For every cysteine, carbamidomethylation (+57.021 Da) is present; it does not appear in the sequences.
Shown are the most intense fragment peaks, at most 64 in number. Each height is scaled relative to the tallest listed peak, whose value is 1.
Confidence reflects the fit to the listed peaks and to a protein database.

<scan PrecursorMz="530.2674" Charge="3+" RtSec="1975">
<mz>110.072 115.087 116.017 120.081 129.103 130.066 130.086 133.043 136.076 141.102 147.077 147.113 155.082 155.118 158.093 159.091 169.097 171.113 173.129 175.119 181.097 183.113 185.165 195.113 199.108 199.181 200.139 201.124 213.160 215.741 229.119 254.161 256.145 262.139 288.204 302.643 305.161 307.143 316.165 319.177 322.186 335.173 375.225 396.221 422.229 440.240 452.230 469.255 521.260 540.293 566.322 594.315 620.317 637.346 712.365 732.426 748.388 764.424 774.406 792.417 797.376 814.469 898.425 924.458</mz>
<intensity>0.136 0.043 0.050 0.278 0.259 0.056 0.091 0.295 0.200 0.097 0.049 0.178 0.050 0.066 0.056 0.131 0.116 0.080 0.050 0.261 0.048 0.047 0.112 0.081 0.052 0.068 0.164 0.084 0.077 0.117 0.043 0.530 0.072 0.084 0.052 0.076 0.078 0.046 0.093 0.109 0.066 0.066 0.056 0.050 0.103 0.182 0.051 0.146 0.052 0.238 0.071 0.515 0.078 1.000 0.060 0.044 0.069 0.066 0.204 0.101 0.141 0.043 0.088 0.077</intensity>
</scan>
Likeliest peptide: RPWPGPTCPAFFR
Confidence: 0.99
Formula: C75H105N21O16S; Share of listed intensity explained: 66%; Bond coverage: 10 of 12; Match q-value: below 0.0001; Protein match: Arf GAP and Pleckstrin domain containing protein (EmuJ_000911400, A0A068YGY1); Protein's organism: Echinococcus multilocularis; Neutral mass: 1587.780 Da; Order not fixed by the main ion series: R1-P2, P4-G5
Fragment ions:
m/z 175.119: y1+
m/z 322.186: y2+
m/z 469.255: y3+
m/z 540.293: y4+
m/z 637.346: y5+
m/z 319.177: y5++
m/z 797.376: y6+
m/z 898.425: y7+
m/z 254.161: b2+
m/z 440.240: b3+
m/z 594.315: b5+
m/z 792.417: b7+
m/z 158.093: y1-NH3+
m/z 305.161: y2-NH3+
m/z 452.230: y3-NH3+
m/z 262.139: y4-NH3++
m/z 620.317: y5-NH3+
m/z 422.229: b3-H2O+
m/z 774.406: b7-H2O+
m/z 566.322: a5+
m/z 764.424: a7+
m/z 141.102: internal PA-CO
m/z 155.082: internal PG
m/z 169.097: internal PA
m/z 171.113: internal PT-CO
m/z 181.097: internal PT-H2O
m/z 199.108: internal PT
m/z 316.165: internal PAF
m/z 120.081: F immonium
m/z 133.043: C(cam) immonium
m/z 159.091: W immonium

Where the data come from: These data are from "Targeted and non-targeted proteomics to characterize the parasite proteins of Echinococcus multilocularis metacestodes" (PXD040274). Material from Echinococcus multilocularis was analysed. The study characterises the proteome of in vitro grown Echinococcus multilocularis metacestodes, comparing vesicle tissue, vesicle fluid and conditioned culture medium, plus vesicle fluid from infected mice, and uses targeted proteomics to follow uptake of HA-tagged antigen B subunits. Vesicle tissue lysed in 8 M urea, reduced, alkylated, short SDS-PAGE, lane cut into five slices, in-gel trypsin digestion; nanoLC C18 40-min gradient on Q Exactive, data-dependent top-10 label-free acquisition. Sample details: material: metacestode vesicle tissue; method: nanoLC C18, Q Exactive, data-dependent label-free. Proteins were digested with trypsin. Ion dissociation was performed by HCD.